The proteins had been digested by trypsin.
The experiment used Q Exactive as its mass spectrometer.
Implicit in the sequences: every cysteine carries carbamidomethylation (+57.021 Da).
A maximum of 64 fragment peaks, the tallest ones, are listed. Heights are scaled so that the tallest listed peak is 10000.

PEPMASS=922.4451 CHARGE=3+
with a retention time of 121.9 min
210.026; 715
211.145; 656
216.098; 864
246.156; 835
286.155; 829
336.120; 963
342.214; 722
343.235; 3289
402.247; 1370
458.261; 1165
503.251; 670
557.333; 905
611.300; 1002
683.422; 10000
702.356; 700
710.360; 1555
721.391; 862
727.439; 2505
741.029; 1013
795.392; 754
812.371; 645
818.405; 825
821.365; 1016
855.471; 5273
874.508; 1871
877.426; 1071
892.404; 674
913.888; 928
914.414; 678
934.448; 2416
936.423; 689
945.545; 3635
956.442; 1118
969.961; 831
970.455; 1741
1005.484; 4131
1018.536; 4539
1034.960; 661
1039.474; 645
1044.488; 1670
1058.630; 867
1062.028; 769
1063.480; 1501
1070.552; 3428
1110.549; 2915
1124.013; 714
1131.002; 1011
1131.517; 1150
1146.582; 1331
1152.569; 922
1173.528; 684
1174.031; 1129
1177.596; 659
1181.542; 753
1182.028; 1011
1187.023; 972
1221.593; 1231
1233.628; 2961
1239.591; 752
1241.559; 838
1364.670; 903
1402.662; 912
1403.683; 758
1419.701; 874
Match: TATFGYNAQTGEYGDMIAFGIVDPVK
Match probability: 0.90
Elemental formula: C125H185N29O40S; Explained intensity: 17%; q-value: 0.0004
Annotation:
- y9, 945.545
- y3, 343.235
- y7, 727.439
- y8, 874.508
- y4, 458.261
- y5, 557.333
- y10, 1058.630
- b12, 1241.559
- y15-H2O++, 818.405
- b9-H2O, 936.423